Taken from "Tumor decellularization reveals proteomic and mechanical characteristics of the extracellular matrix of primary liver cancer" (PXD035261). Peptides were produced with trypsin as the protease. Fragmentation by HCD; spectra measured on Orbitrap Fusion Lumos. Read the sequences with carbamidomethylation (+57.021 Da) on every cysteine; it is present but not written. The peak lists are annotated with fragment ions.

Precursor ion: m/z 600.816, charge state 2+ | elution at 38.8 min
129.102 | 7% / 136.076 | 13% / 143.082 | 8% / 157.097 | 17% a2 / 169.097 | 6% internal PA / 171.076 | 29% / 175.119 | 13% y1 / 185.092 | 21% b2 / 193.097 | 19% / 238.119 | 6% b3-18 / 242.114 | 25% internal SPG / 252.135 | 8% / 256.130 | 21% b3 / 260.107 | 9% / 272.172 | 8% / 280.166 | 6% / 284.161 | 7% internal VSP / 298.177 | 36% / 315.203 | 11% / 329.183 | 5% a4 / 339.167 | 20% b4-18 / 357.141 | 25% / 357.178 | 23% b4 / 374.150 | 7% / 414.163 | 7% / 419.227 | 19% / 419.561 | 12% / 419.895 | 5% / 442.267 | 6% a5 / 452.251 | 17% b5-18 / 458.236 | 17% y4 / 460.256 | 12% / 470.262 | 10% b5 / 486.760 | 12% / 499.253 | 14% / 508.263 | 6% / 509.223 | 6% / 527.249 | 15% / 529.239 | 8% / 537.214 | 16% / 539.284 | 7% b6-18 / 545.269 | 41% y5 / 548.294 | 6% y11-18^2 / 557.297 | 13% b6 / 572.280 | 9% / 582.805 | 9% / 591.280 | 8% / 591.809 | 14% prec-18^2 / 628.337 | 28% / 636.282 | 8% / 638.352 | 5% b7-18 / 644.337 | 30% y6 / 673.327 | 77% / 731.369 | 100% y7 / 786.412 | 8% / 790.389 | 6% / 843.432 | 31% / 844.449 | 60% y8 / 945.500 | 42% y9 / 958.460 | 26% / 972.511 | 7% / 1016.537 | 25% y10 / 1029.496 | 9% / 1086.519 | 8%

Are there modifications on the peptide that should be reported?
Modifications to report: none.

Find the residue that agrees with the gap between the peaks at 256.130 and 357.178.
A gap of 101.048 fits threonine (T), residue mass 101.048.

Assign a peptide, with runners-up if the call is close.
- SPATLSVSPGER: almost certain

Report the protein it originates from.
Immunoglobulin kappa variable 3D-15 (IGKV3D-15, A0A087WSY6), residues 27 to 38 (shared; other genes: 1).

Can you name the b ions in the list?
b2, b3, b4, b5 and b6.